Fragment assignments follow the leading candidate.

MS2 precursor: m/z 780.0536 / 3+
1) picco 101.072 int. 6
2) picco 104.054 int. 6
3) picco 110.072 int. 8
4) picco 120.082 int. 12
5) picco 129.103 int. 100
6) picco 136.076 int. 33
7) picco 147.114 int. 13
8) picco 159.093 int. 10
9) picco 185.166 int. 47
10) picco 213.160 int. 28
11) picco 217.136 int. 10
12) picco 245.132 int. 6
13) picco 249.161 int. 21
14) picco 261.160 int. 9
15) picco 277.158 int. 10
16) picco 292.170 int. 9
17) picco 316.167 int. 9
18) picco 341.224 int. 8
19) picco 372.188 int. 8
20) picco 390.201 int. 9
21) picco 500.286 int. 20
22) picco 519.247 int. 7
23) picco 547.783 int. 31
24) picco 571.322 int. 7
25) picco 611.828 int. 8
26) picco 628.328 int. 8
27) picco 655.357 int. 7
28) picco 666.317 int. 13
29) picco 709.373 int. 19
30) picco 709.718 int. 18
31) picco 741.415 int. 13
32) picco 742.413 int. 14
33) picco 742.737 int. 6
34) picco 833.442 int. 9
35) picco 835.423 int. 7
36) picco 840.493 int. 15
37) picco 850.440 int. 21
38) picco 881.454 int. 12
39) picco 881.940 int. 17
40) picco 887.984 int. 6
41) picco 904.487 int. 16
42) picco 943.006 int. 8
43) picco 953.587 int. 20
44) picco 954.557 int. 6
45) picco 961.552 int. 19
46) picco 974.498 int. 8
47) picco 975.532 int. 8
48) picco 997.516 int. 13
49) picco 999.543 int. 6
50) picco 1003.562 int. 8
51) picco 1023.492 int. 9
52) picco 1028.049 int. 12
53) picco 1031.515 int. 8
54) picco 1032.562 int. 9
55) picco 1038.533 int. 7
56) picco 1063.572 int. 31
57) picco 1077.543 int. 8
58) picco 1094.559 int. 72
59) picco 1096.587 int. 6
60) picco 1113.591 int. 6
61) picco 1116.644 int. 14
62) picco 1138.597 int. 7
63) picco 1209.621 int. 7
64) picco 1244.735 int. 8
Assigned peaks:
101.07	Q immonium
120.08	F immonium
129.10	y1-18
136.08	Y immonium
147.11	y1
159.09	W immonium
249.16	a2
277.16	b2
500.29	y5
571.32	y6
881.45	y16(2+)
974.50	y17(2+)
975.53	y9
1023.49	b18-18(2+)
1031.52	y18(2+)
1138.60	y10
1209.62	y11
Proposed peptides:
- IYNWGFANYAYKEFAPAGQK [probable, 90%]
Modifications: none; Elemental formula: C113H152N26O29; Error: +7.3 ppm; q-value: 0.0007; Protein match: serine-type D-Ala-D-Ala carboxypeptidase (DEACI_2545, A0A8S0XY66); Location: 267-286; Protein's organism: Acididesulfobacillus acetoxydans
Likely also present: LVAGLKEEIYKPFALFEENK (3+), giving b2 213.16, y2 261.16, y3 390.20, y4 519.25, y5 666.32, b8 840.49, y7 850.44, y9 1094.56, b10 1116.64, b11 1244.74

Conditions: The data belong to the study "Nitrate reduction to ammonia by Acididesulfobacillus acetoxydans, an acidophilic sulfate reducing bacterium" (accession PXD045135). The sample under study is from Acididesulfobacillus acetoxydans. Recorded for this sample: strain: DSM 29876; material: cells; medium: anoxic basal medium with glycerol and yeast extract; time: mid-exponential phase; treatment: nitrate as electron acceptor (20 mM nitrate). The protease used was trypsin. Acquired on Orbitrap Exploris 480 with HCD.